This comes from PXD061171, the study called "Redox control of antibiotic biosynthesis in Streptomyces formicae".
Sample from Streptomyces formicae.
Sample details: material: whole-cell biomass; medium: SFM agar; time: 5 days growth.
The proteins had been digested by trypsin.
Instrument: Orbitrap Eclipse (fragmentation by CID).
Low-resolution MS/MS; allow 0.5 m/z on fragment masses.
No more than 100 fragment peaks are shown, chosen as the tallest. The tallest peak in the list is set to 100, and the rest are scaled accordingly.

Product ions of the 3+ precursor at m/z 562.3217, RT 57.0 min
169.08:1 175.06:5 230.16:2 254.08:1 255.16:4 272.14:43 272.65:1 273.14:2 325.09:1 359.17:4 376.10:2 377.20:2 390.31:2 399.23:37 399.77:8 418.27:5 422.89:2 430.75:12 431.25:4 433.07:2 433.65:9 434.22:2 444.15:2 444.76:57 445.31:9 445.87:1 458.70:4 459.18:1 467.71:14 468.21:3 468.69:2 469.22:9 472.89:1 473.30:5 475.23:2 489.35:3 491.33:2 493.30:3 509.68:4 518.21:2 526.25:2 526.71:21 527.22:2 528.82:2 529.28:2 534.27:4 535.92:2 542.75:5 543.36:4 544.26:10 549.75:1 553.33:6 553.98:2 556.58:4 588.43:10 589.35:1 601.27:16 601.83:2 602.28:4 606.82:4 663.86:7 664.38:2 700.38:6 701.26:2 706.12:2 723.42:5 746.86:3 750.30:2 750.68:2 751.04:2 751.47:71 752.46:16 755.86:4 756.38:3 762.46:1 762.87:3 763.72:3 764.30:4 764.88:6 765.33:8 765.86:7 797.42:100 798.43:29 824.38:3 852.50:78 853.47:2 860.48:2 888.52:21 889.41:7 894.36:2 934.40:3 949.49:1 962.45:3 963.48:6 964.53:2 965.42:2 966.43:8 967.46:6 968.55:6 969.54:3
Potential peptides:
1. [TMTpro]-IGLYHPVQNPSR (98%)
Modifications: a TMTpro tag on the N-terminus; Elemental formula: C70[13C]7H122N20[15N]2O20; Precursor mass error: +3.0 ppm; Share of listed intensity explained: 51%; Source protein: Small ribosomal subunit protein bS16 (rpsP, A0A291QH74); Position in protein: 37-48; Taxon: Streptomyces formicae; Measured neutral mass: 1683.943 Da; Cleavage: one end was not made by the enzyme; Order not fixed by the main ion series: G2-L3, P10-S11
Explained peaks:
175.06,y1
359.17,y3
473.30,y4
601.27,y5
700.38,y6
797.42,y7
399.23,y7^2
934.40,y8
467.71,y8^2
418.27,b1
588.43,b3
751.47,b4
888.52,b5
444.76,b5^2
493.30,b6^2
606.82,b8^2
663.86,b9^2
589.35,b3 isotope
701.26,y6 isotope
752.46,b4 isotope
798.43,y7 isotope
889.41,b5 isotope